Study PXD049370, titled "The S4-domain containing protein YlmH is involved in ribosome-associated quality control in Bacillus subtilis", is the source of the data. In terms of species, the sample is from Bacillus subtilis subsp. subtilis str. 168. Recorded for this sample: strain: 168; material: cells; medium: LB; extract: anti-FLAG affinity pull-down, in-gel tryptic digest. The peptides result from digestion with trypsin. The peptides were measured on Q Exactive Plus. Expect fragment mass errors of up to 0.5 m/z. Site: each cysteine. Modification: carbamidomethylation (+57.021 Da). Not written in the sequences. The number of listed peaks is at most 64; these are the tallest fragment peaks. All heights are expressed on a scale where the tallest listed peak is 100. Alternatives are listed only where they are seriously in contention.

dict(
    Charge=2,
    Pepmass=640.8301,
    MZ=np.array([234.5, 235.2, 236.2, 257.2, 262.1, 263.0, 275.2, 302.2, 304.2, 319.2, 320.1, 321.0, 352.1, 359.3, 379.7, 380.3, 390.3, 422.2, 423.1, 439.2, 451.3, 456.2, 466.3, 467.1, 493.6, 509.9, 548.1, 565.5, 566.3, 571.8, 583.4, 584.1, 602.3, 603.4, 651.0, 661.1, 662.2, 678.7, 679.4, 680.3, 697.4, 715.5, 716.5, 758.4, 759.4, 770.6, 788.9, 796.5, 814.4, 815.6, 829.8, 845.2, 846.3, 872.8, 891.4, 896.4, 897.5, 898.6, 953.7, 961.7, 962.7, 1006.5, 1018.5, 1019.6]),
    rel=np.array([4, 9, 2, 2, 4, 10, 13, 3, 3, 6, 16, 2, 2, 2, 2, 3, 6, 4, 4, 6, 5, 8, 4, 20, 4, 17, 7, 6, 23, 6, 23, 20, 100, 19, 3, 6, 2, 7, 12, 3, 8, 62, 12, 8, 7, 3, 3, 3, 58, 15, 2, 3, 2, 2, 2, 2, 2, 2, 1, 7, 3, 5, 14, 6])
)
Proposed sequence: N(+0.98)FGFVIPDDKK, 99%
Elemental formula: C60H89N13O18 | Explained intensity: 78% | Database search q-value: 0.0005 | Protein: Ribonuclease R (rnr, O32231) | Neutral mass: 1279.646 Da
Peak identities: y5 (602.3), y6 (715.5), y7 (814.4), b5 (566.3), y10^2 (583.4), b4 (467.1), y5 13C (603.4), y9^2 (509.9), b3 (320.1), y7 13C (815.6), y9 (1018.5), y2 (275.2), y6 13C (716.5), b6 (679.4), b2 (263.0), a2 (235.2), b7-H2O (758.4), y6-H2O (697.4), b5-H2O (548.1), y8 (961.7), y9 13C (1019.6), a4 (439.2), y3 (390.3), b9 (1006.5), b6 13C (680.3), y7-H2O (796.5), y8 13C (962.7), b3-H2O (302.2), b8 (891.4)